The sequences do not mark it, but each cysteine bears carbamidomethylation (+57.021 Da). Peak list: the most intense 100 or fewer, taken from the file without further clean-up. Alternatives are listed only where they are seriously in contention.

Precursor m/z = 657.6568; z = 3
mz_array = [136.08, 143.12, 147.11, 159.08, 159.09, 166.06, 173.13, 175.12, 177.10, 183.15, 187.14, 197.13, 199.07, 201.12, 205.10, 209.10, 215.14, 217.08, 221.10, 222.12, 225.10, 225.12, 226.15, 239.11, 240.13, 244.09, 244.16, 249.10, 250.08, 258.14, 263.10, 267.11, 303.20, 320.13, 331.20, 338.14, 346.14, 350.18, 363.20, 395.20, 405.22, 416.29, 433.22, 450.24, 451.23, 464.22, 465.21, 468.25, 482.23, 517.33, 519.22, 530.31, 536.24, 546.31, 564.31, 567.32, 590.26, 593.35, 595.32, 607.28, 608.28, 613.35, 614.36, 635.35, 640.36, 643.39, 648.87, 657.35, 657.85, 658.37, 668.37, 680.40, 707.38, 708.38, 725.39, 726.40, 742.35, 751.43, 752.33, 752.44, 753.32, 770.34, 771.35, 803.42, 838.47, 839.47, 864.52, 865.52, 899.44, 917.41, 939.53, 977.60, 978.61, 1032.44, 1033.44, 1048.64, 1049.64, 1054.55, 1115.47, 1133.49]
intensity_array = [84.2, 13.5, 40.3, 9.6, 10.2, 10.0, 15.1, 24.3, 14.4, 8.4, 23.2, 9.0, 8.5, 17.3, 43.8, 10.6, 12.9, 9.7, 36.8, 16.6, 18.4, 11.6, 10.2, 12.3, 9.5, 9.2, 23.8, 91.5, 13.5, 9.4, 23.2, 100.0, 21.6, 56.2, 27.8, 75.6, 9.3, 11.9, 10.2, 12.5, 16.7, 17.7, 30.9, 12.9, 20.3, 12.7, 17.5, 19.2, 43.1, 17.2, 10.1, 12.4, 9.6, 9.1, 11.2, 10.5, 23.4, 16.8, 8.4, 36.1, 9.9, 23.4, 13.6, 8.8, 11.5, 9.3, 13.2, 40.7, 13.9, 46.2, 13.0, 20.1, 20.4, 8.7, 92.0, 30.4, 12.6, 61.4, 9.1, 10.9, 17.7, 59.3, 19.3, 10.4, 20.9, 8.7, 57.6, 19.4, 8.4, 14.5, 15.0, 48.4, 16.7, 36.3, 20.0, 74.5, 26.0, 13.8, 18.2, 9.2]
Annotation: no ion series assigned
Peptide: unidentified
Precursor neutral mass: 1969.949 Da

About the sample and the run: The sample material stems from Phaeodactylum tricornutum. Cleaved with trypsin. Mass spectrometer: Q Exactive Plus.